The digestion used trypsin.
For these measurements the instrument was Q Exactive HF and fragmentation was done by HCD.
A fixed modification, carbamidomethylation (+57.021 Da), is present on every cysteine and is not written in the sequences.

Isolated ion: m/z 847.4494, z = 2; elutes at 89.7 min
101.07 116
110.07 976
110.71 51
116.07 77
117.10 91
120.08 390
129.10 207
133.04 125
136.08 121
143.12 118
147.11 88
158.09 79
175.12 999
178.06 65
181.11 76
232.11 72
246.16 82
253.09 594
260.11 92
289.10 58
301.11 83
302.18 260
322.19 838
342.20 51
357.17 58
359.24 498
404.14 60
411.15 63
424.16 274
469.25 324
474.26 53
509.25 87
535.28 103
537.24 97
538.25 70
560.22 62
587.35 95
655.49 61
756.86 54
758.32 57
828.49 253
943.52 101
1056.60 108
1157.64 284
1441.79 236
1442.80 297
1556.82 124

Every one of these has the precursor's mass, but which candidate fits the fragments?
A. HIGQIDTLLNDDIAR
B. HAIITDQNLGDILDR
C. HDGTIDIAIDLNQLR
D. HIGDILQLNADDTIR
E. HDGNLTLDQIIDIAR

E, HDGNLTLDQIIDIAR. Matched b and y ions per candidate: 4 for A, 3 for B, 5 for C, 2 for D and 13 for E.

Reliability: very high, 99%
Fragment ions: 101.07 imm(Q), 110.07 imm(H), 158.09 y1-NH3, 175.12 y1, 246.16 y2, 253.09 b2, 357.17 internal LDQ, 359.24 y3, 424.16 b4, 509.25 a5, 537.24 b5, 587.35 y5, 828.49 y7, 943.52 y8, 1056.60 y9, 1157.64 y10, 1441.79 y13, 1442.80 y13 isotope, 1556.82 y14